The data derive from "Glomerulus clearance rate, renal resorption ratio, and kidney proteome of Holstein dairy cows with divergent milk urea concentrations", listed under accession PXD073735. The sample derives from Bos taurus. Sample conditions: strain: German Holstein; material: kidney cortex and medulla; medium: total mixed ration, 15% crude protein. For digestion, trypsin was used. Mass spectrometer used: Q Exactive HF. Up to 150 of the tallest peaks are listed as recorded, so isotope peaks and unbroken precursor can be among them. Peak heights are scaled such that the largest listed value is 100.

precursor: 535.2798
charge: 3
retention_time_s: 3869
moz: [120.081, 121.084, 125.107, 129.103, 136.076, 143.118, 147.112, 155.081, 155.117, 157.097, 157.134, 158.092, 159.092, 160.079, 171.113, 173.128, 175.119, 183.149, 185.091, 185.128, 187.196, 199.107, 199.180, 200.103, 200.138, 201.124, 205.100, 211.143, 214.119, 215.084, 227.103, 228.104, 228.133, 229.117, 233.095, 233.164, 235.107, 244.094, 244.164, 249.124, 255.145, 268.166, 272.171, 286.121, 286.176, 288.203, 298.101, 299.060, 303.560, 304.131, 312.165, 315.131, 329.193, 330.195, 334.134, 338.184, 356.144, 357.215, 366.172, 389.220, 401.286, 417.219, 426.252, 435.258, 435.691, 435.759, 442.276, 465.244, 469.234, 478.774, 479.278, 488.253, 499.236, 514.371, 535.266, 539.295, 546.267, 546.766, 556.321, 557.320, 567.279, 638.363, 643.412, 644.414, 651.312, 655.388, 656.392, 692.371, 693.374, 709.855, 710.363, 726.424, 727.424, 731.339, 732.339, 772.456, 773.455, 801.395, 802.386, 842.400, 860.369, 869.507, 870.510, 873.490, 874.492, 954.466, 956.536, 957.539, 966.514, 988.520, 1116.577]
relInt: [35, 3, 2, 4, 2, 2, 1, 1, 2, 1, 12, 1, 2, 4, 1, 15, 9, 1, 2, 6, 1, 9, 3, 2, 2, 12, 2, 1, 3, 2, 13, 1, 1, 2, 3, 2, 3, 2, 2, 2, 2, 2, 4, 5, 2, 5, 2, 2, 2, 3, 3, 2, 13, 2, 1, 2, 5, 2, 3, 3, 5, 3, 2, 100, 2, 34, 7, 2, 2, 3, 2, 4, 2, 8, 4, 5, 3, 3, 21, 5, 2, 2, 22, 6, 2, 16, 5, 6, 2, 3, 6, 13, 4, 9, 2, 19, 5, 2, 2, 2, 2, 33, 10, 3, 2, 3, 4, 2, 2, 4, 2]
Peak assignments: [(175.119, "y1 +R"), (272.171, "y2 +P"), (329.193, "y3 +G"), (442.276, "y4 +L"), (556.321, "y5 +N"), (655.388, "y6 +V"), (726.424, "y7 +A"), (873.490, "y8 +F"), (988.520, "y9 +D"), (1116.577, "y10 +Q"), (233.095, "b2 +MT"), (304.131, "b3 +A"), (417.219, "b4 +L"), (488.253, "b5 +A"), (731.339, "b7 +QD"), (158.092, "y1-NH3"), (255.145, "y2-NH3"), (312.165, "y3-NH3"), (539.295, "y5-NH3"), (638.363, "y6-NH3"), (215.084, "b2-H2O"), (286.121, "b3-H2O"), (205.100, "a2"), (389.220, "a4"), (268.166, "internal LGP"), (286.176, "internal TAL"), (315.131, "internal AQD"), (357.215, "internal TALA"), (120.081, "imm. F"), (121.084, "imm. F iso1"), (330.195, "y3 iso1"), (557.320, "y5 iso1"), (656.392, "y6 iso1"), (727.424, "y7 iso1"), (732.339, "b7 iso1"), (874.492, "y8 iso1")]
Sequence: MTALAQDFAVNLGPR - very high
Modified residues: none; Molecular formula: C70H114N20O21S; Calculated monoisotopic mass: 1602.8188 Da; Precursor error: -0.8 ppm; Explained intensity: 31%; Backbone bonds with an ion: 13 of 14; Protein's organism: Bos taurus
Likely interfering peptide: LSPEELLLR, charge 2, m/z 535.32; its peaks: b2 201.124, y2 288.203, y3 401.286, y4 514.371, y5 643.412, y6 772.456, y7 869.507, y8 956.536